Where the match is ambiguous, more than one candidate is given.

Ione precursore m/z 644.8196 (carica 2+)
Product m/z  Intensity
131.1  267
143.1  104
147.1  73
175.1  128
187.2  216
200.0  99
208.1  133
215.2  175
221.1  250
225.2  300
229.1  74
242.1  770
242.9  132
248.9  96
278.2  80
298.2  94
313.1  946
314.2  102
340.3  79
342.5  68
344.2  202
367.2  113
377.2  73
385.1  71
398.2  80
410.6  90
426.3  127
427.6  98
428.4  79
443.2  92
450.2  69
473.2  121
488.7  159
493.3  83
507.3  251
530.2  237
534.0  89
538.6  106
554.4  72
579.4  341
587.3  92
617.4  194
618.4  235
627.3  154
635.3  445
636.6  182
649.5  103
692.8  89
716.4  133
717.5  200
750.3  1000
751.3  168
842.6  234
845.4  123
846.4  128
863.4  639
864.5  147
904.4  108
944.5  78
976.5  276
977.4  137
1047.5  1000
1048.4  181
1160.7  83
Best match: IQALLDQGC[+57.0215]DR (99%)
Modified residues: carbamidomethylation on C9
Formula: C52H89N17O19S
Mass error: +0.4 ppm
Backbone bonds with an ion: 8 of 10
Protein match: Ferrochelatase (hemH, A0AAX3WL88)
Protein positions: 142-152
Protein's organism: Methylorubrum extorquens
Matched peaks: 175.1 y1; 450.2 y3; 507.3 y4; 635.3 y5; 750.3 y6; 863.4 y7; 976.5 y8; 1047.5 y9; 242.1 b2; 313.1 b3; 426.3 b4; 846.4 y7-NH3; 579.4 y10-H2O++; 225.2 b2-NH3; 751.3 y6 isotope; 864.5 y7 isotope; 977.4 y8 isotope; 1048.4 y9 isotope

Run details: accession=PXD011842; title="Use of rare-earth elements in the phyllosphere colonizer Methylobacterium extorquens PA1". Sample source (organism): Methylorubrum extorquens PA1. Experimental condition: strain: PA1; material: bacterial cells. Cleaved with trypsin. Note that the data were acquired on Orbitrap Fusion with HCD fragmentation. Expect fragment mass errors of up to 0.5 m/z.